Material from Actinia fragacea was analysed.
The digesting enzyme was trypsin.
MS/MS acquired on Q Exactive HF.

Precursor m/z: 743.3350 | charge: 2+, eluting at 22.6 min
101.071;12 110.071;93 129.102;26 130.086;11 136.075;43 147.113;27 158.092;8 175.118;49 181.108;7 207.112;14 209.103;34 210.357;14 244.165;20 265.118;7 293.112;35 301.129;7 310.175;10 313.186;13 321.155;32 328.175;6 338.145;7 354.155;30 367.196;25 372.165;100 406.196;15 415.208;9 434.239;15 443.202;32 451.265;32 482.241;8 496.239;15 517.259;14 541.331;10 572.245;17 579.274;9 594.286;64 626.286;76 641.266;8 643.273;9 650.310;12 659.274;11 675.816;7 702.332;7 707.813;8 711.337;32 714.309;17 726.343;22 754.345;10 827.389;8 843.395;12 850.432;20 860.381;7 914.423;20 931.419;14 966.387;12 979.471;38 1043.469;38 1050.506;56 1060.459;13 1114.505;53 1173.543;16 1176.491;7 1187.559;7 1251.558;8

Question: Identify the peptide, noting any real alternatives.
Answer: AYHAESIAM(+15.99)EGYK (secure)

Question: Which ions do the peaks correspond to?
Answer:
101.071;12 [none] 110.071;93 [imm(H)] 129.102;26 [y1-H2O+] 130.086;11 [y1-NH3+] 136.075;43 [imm(Y)] 147.113;27 [y1+] 158.092;8 [none] 175.118;49 [none] 181.108;7 [int. HA-CO] 207.112;14 [a2+] 209.103;34 [int. HA] 210.357;14 [none] 244.165;20 [none] 265.118;7 [none] 293.112;35 [none] 301.129;7 [int. YH] 310.175;10 [y2+] 313.186;13 [none] 321.155;32 [none] 328.175;6 [none] 338.145;7 [int. HAE] 354.155;30 [b3-H2O+] 367.196;25 [y3+] 372.165;100 [b3+] 406.196;15 [none] 415.208;9 [a4+] 434.239;15 [none] 443.202;32 [b4+] 451.265;32 [none] 482.241;8 [none] 496.239;15 [y4+] 517.259;14 [none] 541.331;10 [none] 572.245;17 [b5+] 579.274;9 [y5-CH4SO+] 594.286;64 [y11-CH4SO++] 626.286;76 [y11++] 641.266;8 [b6-H2O+] 643.273;9 [y5+] 650.310;12 [y6-CH4SO+] 659.274;11 [b6+] 675.816;7 [y12-CH4SO++] 702.332;7 [none] 707.813;8 [y12++] 711.337;32 [parent-CH4SO++] 714.309;17 [y6+] 726.343;22 [none] 754.345;10 [b7-H2O+] 827.389;8 [y7+] 843.395;12 [b8+] 850.432;20 [y8-CH4SO+] 860.381;7 [none] 914.423;20 [y8+] 931.419;14 [none] 966.387;12 [none] 979.471;38 [y9-CH4SO+] 1043.469;38 [y9+] 1050.506;56 [y10-CH4SO+] 1060.459;13 [none] 1114.505;53 [y10+] 1173.543;16 [none] 1176.491;7 [b11+] 1187.559;7 [y11-CH4SO+] 1251.558;8 [y11+]

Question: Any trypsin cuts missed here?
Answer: No missed sites.